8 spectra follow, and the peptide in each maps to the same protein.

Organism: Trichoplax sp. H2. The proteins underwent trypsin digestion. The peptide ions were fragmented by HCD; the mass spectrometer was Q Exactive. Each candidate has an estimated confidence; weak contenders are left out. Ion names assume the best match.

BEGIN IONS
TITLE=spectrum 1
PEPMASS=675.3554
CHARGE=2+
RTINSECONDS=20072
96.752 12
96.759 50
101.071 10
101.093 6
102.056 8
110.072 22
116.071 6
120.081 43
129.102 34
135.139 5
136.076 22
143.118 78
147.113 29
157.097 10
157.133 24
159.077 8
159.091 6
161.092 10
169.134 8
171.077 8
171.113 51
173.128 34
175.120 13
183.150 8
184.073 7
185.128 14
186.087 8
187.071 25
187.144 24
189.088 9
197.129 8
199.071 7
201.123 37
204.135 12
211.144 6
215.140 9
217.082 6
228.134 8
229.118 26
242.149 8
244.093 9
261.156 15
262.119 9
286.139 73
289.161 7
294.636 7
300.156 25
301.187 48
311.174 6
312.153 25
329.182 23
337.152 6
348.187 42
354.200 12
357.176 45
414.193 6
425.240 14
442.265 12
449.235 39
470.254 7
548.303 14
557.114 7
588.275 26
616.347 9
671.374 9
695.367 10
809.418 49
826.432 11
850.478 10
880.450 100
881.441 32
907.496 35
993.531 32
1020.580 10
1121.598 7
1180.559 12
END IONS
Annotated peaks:
120.081 Imm-F
129.102 y1-H2O
143.118 a2
147.113 y1
157.133 int(AL-CO)
159.077 int(DA-CO)
161.092 int(TS-CO)
171.077 int(TS-H2O)
171.113 b2
173.128 int(VT-CO)
185.128 int(AL)
186.087 int(AN)
187.071 int(DA)
189.088 int(TS)
201.123 int(VT)
204.135 y2
229.118 int(LD)
261.156 y3
262.119 int(NF)
286.139 b3
300.156 int(LDA)
329.182 a4
348.187 y4
357.176 b4
442.265 a5
449.235 y5
470.254 b5
548.303 y6
695.367 y7
809.418 y8
880.450 y9
993.531 y10
Interpretation: GLDALANFVTSGGK (prob. 99%)

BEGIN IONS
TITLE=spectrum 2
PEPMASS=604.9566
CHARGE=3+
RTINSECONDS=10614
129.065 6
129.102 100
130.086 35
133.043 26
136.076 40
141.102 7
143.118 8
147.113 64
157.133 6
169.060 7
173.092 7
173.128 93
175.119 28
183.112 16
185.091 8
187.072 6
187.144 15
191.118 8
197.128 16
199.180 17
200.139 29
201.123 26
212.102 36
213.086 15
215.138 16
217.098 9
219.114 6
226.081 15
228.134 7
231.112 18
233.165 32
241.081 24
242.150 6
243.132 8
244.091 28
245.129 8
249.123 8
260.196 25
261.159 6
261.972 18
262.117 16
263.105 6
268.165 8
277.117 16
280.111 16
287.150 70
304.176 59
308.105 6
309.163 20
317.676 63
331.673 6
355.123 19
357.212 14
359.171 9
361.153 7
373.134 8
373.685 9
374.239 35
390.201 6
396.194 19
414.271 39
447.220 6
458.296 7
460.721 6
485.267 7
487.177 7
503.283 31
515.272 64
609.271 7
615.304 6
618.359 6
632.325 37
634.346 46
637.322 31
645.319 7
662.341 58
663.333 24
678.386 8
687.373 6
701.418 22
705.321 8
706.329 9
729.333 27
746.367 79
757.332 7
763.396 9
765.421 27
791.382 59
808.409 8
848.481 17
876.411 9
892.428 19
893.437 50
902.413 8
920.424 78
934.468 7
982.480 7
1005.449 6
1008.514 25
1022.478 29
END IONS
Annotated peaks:
129.102 y1-H2O
130.086 y1-NH3
147.113 y1
200.139 int(NL-CO)
212.102 int(PN)
226.081 int(NE-H2O)
228.134 int(NL)
244.091 int(NE)
249.123 int(FE-CO)
260.196 y2
262.117 int(NF)
277.117 int(FE)
287.150 b2-NH3
304.176 b2
331.673 b5^2
355.123 int(NEE-H2O)
357.212 y3-NH3
359.171 int(PNF)
373.134 int(NEE)
373.685 y6^2
374.239 y3
396.194 b6^2
447.220 y7^2
485.267 y4-H2O
487.177 int(NEEN)
503.283 y4
515.272 b4
632.325 y5
634.346 a5
645.319 b5-NH3
662.341 b5
729.333 y6-NH3
746.367 y6
791.382 b6
876.411 y7-NH3
892.428 a7
893.437 y7
902.413 b7-H2O
920.424 b7
1005.449 y8-NH3
1022.478 y8
Interpretation: FRPNFEEFNEENLK (prob. 99%)

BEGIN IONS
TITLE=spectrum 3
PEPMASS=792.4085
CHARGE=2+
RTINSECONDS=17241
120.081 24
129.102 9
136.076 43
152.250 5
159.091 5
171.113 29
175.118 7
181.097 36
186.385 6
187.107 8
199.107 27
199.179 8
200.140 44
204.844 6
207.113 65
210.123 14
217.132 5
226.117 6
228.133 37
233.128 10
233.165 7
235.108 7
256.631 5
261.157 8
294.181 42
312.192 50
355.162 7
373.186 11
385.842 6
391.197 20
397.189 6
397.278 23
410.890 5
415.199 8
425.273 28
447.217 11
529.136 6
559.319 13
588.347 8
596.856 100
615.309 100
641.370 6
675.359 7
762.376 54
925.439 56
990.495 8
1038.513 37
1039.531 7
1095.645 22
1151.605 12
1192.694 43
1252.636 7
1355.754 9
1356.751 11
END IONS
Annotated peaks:
120.081 Imm-F
129.102 y1-H2O
136.076 Imm-Y
207.113 a2
226.117 int(PAG)
235.108 b2
261.157 y2
294.181 int(PTL-H2O)
312.192 int(PTL)
355.162 int(PAGE)
373.186 y7-NH3^2
415.199 b4-H2O
425.273 int(PTLI)
447.217 y4
615.309 y6
641.370 b6-H2O
675.359 y12^2
762.376 y7
925.439 y8
1038.513 y9
1151.605 y10
1252.636 y11
Interpretation: SFPTLIYFPAGENK (prob. 99%)
Further peaks fit a co-eluting peptide: QVYPPINVLPSLSR [z=2] - y1 175.118, b2 228.133, b3 391.197, y5 559.319, y10 1095.645, y11 1192.694

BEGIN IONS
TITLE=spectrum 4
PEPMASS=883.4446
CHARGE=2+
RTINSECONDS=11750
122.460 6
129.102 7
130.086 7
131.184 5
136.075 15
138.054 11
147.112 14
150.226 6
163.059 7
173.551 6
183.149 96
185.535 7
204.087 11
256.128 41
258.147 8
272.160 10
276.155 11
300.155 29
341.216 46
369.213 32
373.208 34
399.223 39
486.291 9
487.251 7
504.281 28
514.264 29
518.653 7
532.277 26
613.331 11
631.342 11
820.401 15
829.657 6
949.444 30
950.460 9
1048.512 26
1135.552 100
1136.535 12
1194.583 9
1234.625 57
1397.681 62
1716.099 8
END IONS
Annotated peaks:
129.102 y1-H2O
130.086 y1-NH3
136.075 Imm-Y
147.112 y1
256.128 b3
258.147 y2-H2O
276.155 y2
341.216 a4
369.213 b4
504.281 a5
514.264 b5-H2O
532.277 b5
613.331 b6-H2O
631.342 b6
820.401 y7
949.444 y8
1048.512 y9
1135.552 y10
1234.625 y11
1397.681 y12
Interpretation: TGPIYVSVESSEQLEK (prob. 99%)

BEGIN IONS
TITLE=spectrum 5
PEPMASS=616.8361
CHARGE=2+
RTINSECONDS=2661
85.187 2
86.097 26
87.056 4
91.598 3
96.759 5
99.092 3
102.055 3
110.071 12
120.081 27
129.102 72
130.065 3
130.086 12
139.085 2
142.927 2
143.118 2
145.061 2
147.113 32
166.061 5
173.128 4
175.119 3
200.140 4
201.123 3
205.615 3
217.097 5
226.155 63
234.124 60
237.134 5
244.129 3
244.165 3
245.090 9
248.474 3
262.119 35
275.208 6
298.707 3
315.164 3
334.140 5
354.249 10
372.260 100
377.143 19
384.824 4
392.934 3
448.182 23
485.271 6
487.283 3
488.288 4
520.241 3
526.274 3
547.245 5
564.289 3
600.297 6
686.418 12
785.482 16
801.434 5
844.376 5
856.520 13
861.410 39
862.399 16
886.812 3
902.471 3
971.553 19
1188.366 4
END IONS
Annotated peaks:
87.056 a1
120.081 Imm-F
129.102 y1-H2O
130.086 y1-NH3
147.113 y1
200.140 int(AK)
226.155 int(PK)
234.124 a2
244.129 int(KD)
245.090 b2-NH3
262.119 b2
275.208 y2
315.164 int(AKD)
334.140 int(FDA)
354.249 y3-H2O
372.260 y3
377.143 b3
448.182 b4
487.283 y4
547.245 b5
686.418 y6
785.482 y7
844.376 b8-NH3
856.520 y8
861.410 b8
971.553 y9
Interpretation: NFDAVAKDPKK (prob. 99%)

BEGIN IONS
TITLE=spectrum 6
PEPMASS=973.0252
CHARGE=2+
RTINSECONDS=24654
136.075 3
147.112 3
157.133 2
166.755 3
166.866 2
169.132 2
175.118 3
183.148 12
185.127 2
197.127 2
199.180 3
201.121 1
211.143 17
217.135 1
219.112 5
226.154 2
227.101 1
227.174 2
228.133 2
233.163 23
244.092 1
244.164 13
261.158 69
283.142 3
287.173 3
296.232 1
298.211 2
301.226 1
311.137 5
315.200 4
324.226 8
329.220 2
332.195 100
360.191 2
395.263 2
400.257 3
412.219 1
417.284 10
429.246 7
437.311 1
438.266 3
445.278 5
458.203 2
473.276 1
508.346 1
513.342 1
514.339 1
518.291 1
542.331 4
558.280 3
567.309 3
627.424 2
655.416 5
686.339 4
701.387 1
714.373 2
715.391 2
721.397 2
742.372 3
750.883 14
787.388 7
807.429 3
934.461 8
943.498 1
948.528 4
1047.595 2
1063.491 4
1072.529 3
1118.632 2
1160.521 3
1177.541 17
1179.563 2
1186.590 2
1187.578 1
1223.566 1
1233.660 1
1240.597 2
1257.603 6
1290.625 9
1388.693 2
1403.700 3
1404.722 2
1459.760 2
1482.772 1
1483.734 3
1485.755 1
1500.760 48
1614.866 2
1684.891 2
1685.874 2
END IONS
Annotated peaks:
147.112 y1
157.133 int(AL-CO)
183.148 int(LP-CO)
185.127 int(AL)
199.180 int(LI-CO)
211.143 int(LP)
219.112 int(FA)
226.154 y2-H2O
227.174 int(LI)
228.133 int(IN)
233.163 a2
244.092 int(NE)
244.164 y2
261.158 b2
315.200 y3
324.226 int(LPL)
332.195 b3
395.263 int(ALPL)
412.219 y4-NH3
417.284 a4
429.246 y4
437.311 int(LPLI)
438.266 int(PLIN)
445.278 b4
514.339 a5
542.331 b5
558.280 y5
567.309 int(PLINE)
627.424 a6
655.416 b6
686.339 y6
714.373 int(PLINEF)
742.372 y13-NH3^2
750.883 y13^2
787.388 y7
807.429 y14^2
934.461 y8
1063.491 y9
1160.521 y10-NH3
1177.541 y10
1290.625 y11
1403.700 y12
1483.734 y13-NH3
1500.760 y13
1684.891 y15
Interpretation: IFALPLINEFTQENAPK (prob. 99%)

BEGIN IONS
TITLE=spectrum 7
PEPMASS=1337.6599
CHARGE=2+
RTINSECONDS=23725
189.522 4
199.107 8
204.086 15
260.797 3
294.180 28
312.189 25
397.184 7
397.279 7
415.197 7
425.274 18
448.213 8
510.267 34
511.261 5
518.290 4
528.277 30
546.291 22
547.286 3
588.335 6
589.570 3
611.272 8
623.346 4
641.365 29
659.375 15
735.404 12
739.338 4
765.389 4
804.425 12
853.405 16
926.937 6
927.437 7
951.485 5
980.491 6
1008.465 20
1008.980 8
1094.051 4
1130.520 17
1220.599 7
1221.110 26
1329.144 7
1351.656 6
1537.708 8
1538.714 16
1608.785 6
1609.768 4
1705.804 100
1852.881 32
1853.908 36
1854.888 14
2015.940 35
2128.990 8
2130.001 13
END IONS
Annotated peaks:
199.107 int(PT)
294.180 int(PTL-H2O)
312.189 int(PTL)
415.197 b4-H2O
425.274 int(PTLI)
448.213 y4
528.277 b5-H2O
546.291 b5
588.335 int(PTLIY)
611.272 y5
641.365 b6-H2O
659.375 b6
735.404 int(PTLIYF)
739.338 y6
804.425 b7-H2O
853.405 y15^2
926.937 y16^2
927.437 y16^2 M+1
951.485 b8-H2O
980.491 y8
1008.465 y17^2
1220.599 y21^2
1329.144 p-NH3^2
1351.656 y11
1537.708 y13
1608.785 y14
1705.804 y15
1852.881 y16
2015.940 y17
2128.990 y18
2130.001 y18 M+1
Interpretation: SFPTLIYFPAGENKEQIQYSGER (prob. 99%)

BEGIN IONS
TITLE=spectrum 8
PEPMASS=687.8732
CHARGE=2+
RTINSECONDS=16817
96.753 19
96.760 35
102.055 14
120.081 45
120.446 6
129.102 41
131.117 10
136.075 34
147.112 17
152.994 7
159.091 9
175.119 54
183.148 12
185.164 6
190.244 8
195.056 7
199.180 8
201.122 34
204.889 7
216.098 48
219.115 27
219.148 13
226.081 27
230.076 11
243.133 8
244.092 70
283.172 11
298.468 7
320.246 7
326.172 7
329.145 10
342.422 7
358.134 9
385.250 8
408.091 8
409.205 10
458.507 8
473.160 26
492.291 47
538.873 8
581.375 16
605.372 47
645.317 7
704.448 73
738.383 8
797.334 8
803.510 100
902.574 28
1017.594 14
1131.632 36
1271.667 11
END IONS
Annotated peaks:
102.055 Imm-E
120.081 Imm-F
175.119 y1
216.098 a2
226.081 b2-H2O
230.076 int(ND)
244.092 b2
329.145 int(NDV)
358.134 b3
473.160 b4
492.291 y4
605.372 y5
704.448 y6
803.510 y7
902.574 y8
1017.594 y9
1131.632 y10
Interpretation: NENDVVVLGLFR (prob. 99%)

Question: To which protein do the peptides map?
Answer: Protein disulfide-isomerase (TRIADDRAFT_52862, B3RMN2, Trichoplax adhaerens).

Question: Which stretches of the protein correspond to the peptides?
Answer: TGPIYVSVESSEQLEK (114-129), NENDVVVLGLFR (132-143), IFALPLINEFTQENAPK (211-227), FRPNFEEFNEENLK (309-322), NFDAVAKDPKK (358-368), SFPTLIYFPAGENK (421-434), SFPTLIYFPAGENKEQIQYSGER (421-443), GLDALANFVTSGGK (444-457).

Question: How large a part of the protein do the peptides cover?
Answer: They account for 107 of the protein's 491 residues (22%).